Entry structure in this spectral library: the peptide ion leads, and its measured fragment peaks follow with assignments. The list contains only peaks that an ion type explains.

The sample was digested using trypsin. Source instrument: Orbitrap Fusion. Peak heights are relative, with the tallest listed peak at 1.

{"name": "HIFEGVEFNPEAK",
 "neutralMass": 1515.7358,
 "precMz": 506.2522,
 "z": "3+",
 "mzs": [129.102,147.113,218.150,223.155,251.150,298.140,380.207,398.219,426.235,444.245,458.236,527.261,541.265,556.288,558.289,566.273,584.283,655.357,665.340,683.351,705.356,812.393,816.387,834.398],
 "intensities": [0.11,0.06,0.24,0.20,0.31,0.13,0.11,0.12,0.05,0.86,0.12,0.12,0.06,0.09,0.29,0.05,1.00,0.16,0.06,0.48,0.60,0.34,0.24,0.56],
 "label": ["y1-H2O","y1","y2","a2","b2","internal PEA","b3-H2O","b3","y4-H2O","y4","y8-H2O(2+)","b4","y5-NH3","a5","y5","b5-H2O","b5","a6","b6-H2O","b6","y6","b7","y7-H2O","y7"]}
Confidence: 0.99